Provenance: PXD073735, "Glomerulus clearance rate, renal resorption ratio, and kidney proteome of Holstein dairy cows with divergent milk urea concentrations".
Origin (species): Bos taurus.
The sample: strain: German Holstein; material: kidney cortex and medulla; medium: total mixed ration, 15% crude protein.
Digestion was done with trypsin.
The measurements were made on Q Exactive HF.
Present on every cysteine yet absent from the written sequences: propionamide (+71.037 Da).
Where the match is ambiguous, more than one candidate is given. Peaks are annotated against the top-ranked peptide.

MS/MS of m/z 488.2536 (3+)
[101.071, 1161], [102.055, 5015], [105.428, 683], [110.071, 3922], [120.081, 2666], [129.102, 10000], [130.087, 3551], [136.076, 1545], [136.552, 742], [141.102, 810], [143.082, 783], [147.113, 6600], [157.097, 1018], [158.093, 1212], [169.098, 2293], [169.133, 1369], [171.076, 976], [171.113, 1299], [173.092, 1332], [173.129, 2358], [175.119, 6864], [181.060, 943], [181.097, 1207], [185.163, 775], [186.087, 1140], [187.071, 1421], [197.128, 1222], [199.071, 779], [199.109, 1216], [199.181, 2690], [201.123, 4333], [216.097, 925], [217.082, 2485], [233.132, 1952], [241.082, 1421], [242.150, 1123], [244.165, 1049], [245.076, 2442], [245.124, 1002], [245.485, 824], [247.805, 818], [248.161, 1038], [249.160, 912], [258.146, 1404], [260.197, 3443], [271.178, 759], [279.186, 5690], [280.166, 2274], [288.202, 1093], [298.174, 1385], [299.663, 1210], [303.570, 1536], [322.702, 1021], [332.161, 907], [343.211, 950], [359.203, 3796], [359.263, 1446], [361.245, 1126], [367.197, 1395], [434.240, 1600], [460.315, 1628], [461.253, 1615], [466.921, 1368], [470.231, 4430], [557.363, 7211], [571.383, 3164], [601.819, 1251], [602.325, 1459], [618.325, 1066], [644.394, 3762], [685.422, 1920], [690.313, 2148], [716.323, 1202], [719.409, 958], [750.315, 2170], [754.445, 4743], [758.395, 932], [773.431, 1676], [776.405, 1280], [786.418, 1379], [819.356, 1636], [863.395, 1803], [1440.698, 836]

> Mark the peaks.
102.055 = imm. E | 129.102 = y(1)-H2O | 130.087 = y(1)-NH3 | 147.113 = y(1) | 197.128 = b(2)-CH4SO | 233.132 = a(2) | 260.197 = y(2) | 279.186 = y(5)(2+) | 280.166 = int. PTV-H2O | 298.174 = int. PTV | 322.702 = y(6)(2+) | 359.263 = y(3) | 460.315 = y(4) | 466.921 = p-CH4SO(3+) | 557.363 = y(5) | 601.819 = y(11)(2+) | 602.325 = y(11)(2+)+i | 644.394 = y(6) | 690.313 = b(6) | 773.431 = y(7) | 819.356 = b(7)

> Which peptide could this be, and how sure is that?
M[+15.9949]LKDGEESPTVLK
P(correct): 0.99
Also possible: nothing close